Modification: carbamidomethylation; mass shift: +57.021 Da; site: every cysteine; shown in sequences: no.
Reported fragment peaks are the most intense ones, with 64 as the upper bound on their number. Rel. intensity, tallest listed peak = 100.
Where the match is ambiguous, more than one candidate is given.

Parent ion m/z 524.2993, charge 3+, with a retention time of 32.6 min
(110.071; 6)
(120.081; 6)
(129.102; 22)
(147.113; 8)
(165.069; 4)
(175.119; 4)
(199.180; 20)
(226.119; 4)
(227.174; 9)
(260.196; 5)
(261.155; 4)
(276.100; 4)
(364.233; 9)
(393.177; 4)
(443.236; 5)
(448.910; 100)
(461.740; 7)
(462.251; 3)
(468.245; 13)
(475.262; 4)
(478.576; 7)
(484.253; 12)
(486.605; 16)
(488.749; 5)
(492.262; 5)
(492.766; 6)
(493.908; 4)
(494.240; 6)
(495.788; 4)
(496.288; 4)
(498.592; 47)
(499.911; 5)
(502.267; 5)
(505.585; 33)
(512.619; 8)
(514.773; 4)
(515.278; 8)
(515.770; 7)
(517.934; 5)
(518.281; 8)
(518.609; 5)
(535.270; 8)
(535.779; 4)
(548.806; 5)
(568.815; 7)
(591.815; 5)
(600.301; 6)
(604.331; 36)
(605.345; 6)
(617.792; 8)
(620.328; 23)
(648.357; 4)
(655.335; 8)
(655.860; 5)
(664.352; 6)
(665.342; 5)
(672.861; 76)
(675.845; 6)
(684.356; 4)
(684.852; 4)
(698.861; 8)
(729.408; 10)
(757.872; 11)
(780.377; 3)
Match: LLHAVRGYWLTNK
Probability: 99%
Modifications: none
Elemental formula: C74H115N21O17
Calculated mass: 1569.8780 Da
Intensity explained: 48%
Ions assigned: {"147.113": "y1", "261.155": "y2", "568.815": "y9++", "604.331": "y10++", "672.861": "y11++", "448.910": "y11+++", "729.408": "y12++", "486.605": "y12+++", "227.174": "b2", "364.233": "b3", "548.806": "b9++", "605.345": "b10++", "129.102": "y1-H2O", "664.352": "y11-NH3++", "199.180": "a2", "110.071": "imm H"}

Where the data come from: Experimental condition: run type: standard. Fragmentation used: HCD. Material: synthetic peptides.